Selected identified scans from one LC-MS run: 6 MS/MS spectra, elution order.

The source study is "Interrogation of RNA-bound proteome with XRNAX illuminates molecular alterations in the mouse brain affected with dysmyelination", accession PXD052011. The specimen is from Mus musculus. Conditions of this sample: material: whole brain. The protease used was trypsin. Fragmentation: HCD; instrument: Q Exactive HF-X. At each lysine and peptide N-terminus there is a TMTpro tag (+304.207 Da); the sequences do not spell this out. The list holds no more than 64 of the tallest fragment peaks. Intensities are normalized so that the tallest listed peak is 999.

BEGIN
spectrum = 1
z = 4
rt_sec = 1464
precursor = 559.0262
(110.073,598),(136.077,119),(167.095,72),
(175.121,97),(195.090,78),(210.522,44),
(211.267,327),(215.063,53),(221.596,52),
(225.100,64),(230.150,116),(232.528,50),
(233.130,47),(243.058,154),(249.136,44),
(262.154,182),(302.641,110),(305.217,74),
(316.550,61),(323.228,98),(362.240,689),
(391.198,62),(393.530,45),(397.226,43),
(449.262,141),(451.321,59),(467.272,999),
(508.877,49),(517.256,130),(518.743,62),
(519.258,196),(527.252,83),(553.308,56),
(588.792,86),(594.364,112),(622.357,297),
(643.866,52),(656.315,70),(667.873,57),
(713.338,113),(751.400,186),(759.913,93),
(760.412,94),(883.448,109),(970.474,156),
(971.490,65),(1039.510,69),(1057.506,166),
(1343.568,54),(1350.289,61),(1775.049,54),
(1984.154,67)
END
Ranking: {"GPYESGSGHSSGLGHQESR": "high"}
Modifications: only the fixed ones
Elemental formula: C86[13C]7H142N28[15N]2O34
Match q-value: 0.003
Ions assigned: 362.240 (b1), 110.073 (immonium H), 622.357 (b3), 519.258 (y4), 751.400 (b4), 262.154 (y2), 1057.506 (y10), 970.474 (y9), 136.077 (immonium Y), 713.338 (y6), 594.364 (a3), 883.448 (y8), 175.121 (y1), 588.792 (b9++), 195.090 (int GH), 305.217 (intact tag), 167.095 (int GH-CO), 656.315 (y5), 1039.510 (b8), 225.100 (int HS), 391.198 (y3)

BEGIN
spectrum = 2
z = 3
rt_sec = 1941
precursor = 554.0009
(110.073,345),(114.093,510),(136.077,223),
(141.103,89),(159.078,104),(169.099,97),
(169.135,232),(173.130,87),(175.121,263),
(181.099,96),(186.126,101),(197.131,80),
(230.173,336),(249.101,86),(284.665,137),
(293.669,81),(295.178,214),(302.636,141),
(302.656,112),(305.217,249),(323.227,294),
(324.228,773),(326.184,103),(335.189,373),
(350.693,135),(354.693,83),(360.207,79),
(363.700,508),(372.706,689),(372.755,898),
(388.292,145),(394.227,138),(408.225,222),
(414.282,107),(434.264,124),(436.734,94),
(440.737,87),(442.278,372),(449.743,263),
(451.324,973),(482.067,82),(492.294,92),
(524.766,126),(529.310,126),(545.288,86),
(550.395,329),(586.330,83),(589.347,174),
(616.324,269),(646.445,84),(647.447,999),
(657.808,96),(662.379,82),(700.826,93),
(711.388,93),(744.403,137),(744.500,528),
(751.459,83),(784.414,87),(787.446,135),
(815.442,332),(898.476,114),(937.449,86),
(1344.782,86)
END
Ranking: {"HSGTGATPPVK": "high"}
Modifications: only the fixed ones
Elemental formula: C61[13C]14H124N16[15N]4O21
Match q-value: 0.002
Ions assigned: 647.447 (y3), 451.324 (y1), 372.755 (y4++), 324.228 (y3++), 372.706 (b5++), 744.500 (y4), 363.700 (b5-H2O++), 335.189 (b4-H2O++), 442.278 (b1), 110.073 (immonium H), 815.442 (b6), 550.395 (y2), 449.743 (b7-H2O++), 305.217 (intact tag), 169.135 (int PV-CO), 408.225 (b6++), 744.403 (b5), 284.665 (b3-H2O++), 787.446 (a6), 529.310 (b2), 898.476 (b7-H2O), 414.282 (a1), 159.078 (int GT), 586.330 (b3), 293.669 (b3++), 197.131 (int PV)

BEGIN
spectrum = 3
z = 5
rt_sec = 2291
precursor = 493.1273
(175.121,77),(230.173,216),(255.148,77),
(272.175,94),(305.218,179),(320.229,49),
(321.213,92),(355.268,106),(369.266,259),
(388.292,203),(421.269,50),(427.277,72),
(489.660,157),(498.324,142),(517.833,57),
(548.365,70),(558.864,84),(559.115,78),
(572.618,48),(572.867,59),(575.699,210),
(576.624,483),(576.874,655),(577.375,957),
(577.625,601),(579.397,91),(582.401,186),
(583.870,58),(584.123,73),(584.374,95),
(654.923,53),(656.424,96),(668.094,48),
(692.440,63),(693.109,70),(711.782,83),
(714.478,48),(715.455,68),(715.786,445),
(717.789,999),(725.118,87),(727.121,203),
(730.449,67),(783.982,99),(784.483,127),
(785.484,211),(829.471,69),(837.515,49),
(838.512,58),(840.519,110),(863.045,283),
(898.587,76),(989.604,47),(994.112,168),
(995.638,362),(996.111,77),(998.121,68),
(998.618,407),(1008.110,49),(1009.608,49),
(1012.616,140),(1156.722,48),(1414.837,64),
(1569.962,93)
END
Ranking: {"KPAEKPPPKPR": "high"}
Modifications: only the fixed ones
Elemental formula: C89[13C]28H197N21[15N]8O26
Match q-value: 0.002
Ions assigned: 995.638 (y6), 863.045 (y10++), 369.266 (b1++), 575.699 (y10+++), 305.218 (intact tag), 489.660 (b5+++), 498.324 (y6++), 272.175 (y2), 175.121 (y1), 255.148 (y2-NH3), 898.587 (y5), 517.833 (b4++), 714.478 (y7++)

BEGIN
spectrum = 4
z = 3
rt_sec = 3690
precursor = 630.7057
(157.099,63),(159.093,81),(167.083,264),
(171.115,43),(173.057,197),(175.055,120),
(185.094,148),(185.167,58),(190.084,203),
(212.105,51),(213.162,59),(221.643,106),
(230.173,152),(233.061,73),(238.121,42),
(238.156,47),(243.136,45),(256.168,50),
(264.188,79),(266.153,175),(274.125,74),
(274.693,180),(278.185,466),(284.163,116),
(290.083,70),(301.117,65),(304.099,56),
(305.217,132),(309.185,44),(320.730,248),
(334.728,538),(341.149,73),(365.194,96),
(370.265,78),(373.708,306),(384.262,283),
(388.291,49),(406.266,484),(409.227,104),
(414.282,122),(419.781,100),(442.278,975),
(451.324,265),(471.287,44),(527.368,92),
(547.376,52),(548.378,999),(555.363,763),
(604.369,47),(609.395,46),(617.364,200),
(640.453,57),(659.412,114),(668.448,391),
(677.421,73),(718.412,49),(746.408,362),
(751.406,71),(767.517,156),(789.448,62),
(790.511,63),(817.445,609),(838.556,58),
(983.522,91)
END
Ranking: {"TPNEAPSVLEPK": "high"}
Modifications: only the fixed ones
Elemental formula: C72[13C]14H142N16[15N]4O26
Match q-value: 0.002
Ions assigned: 548.378 (y2), 817.445 (b5), 406.266 (b1), 746.408 (b4), 451.324 (y1), 617.364 (b3), 274.693 (y2++), 266.153 (int PSV-H2O), 305.217 (intact tag), 284.163 (int PSV), 659.412 (y3-H2O), 983.522 (b7-H2O), 341.149 (int PNE), 677.421 (y3), 790.511 (y4), 789.448 (a5), 718.412 (a4)

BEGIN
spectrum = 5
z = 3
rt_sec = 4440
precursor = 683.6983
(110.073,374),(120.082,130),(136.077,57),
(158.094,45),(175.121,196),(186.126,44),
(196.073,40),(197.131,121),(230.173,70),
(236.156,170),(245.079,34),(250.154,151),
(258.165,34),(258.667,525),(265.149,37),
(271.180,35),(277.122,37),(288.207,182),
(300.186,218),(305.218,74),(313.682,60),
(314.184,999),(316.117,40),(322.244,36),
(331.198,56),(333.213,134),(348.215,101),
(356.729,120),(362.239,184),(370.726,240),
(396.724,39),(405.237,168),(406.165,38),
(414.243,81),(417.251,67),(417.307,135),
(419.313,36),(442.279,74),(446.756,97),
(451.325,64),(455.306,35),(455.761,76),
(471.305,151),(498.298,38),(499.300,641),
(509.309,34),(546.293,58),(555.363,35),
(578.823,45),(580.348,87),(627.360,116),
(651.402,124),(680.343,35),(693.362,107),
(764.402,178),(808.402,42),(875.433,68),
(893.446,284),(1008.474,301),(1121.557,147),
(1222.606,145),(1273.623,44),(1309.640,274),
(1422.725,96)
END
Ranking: {"GHQLSTLDEAFEELR": "high"}
Modifications: only the fixed ones
Elemental formula: C83[13C]7H142N22[15N]2O30
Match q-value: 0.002
Ions assigned: 314.184 (b3++), 499.300 (b2), 110.073 (immonium H), 1008.474 (y8), 893.446 (y7), 1309.640 (y11), 370.726 (b4++), 175.121 (y1), 362.239 (b1), 288.207 (y2), 764.402 (y6), 405.237 (b5-H2O++), 250.154 (b2++), 471.305 (a2), 1121.557 (y9), 1222.606 (y10), 120.082 (immonium F), 627.360 (b3), 693.362 (y5), 1422.725 (y12), 414.243 (b5++), 455.761 (b6-H2O++), 305.218 (intact tag), 875.433 (y7-H2O), 417.251 (y3), 546.293 (y4), 158.094 (y1-NH3), 578.823 (b8++), 808.402 (b12-NH3++), 316.117 (int DEA), 406.165 (int FEE), 277.122 (int FE), 271.180 (y2-NH3), 245.079 (int DE)

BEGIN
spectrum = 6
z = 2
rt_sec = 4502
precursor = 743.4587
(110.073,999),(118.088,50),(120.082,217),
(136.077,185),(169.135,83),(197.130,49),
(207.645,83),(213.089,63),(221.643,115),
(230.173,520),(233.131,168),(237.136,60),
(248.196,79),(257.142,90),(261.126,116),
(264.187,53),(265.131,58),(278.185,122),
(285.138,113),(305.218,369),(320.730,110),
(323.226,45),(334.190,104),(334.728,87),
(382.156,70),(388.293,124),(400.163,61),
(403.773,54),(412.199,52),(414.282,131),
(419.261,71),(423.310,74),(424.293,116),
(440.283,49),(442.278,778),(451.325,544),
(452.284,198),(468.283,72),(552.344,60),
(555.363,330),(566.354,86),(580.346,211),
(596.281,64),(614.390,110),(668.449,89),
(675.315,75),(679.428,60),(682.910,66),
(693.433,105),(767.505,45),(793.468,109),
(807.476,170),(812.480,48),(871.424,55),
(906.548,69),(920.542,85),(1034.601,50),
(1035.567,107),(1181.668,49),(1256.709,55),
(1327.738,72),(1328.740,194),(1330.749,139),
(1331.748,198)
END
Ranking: {"FQLNLDK": "high"}
Modifications: only the fixed ones
Elemental formula: C56[13C]14H114N12[15N]4O18
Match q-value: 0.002
Ions assigned: 451.325 (y1), 120.082 (immonium F), 580.346 (b2), 452.284 (b1), 807.476 (b4), 424.293 (a1), 793.468 (y4), 1035.567 (b6), 693.433 (b3), 566.354 (y2), 920.542 (b5), 906.548 (y5), 679.428 (y3), 552.344 (a2), 1034.601 (y6)